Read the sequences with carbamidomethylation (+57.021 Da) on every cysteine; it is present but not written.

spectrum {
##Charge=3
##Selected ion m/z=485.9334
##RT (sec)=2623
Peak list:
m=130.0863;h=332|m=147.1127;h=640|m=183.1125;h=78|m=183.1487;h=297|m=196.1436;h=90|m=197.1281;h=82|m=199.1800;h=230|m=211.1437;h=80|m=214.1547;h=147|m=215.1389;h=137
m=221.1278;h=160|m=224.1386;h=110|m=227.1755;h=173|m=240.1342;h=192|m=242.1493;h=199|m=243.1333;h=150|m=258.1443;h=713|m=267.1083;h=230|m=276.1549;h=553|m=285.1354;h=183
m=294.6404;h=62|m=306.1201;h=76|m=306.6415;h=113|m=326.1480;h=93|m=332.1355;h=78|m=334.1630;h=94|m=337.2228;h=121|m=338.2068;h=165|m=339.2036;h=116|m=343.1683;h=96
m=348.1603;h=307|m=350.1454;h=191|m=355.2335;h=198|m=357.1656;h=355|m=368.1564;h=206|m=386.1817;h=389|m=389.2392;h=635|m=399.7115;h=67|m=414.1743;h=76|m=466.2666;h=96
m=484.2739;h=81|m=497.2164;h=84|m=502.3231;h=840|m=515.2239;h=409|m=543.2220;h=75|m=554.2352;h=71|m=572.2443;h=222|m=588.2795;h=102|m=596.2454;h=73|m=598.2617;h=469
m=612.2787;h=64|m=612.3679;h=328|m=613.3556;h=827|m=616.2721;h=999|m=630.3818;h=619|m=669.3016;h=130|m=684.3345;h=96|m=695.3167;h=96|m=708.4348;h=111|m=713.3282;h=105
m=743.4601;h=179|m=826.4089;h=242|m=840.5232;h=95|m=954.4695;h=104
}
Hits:
1. TFHETPLQLLEK (0.99)
Mods: none
Intensity explained: 83%
Backbone bonds with an ion: 9 of 11
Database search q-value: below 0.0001
Source protein: Macrophage colony-stimulating factor 1 (Csf1, P07141)
Protein positions: 137-148
Neutral mass: 1454.778 Da
Order taken from the database: T1-H3
Matched peaks:
- y_1, 147.1127
- y_2, 276.1549
- y_3, 389.2392
- y_4, 502.3231
- y_5, 630.3818
- y_6, 743.4601
- y_7, 840.5232
- b_3, 386.1817
- b_4, 515.2239
- b_5, 616.2721
- b_6, 713.3282
- b_6^2+, 357.1656
- b_7, 826.4089
- b_8, 954.4695
- y_1-NH3, 130.0863
- y_2-H2O, 258.1443
- y_5-H2O, 612.3679
- y_5-NH3, 613.3556
- b_4-H2O, 497.2164
- b_5-H2O, 598.2617
- b_6-H2O, 695.3167
- b_6-H2O^2+, 348.1603
- a_2, 221.1278
- a_5, 588.2795
- PL-CO internal, 183.1487
- LL-CO internal, 199.1800
- PL internal, 211.1437
- LQ-CO internal, 214.1547
- LE-CO internal, 215.1389
- LL internal, 227.1755
- LQ internal, 242.1493
- LE internal, 243.1333
- HE internal, 267.1083
- FH internal, 285.1354
- PLQ internal, 339.2036
- HET-H2O internal, 350.1454
- LQL internal, 355.2335
- HET internal, 368.1564
- FHE internal, 414.1743
- QLLE internal, 484.2739

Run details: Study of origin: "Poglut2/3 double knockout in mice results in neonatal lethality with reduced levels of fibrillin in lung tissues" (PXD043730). Organism: Mus musculus. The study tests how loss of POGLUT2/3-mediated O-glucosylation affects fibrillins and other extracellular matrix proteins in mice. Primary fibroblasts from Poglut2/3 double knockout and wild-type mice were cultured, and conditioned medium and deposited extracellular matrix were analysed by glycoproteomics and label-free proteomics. Digestion protease: trypsin. Fragmentation by HCD; spectra measured on Q Exactive.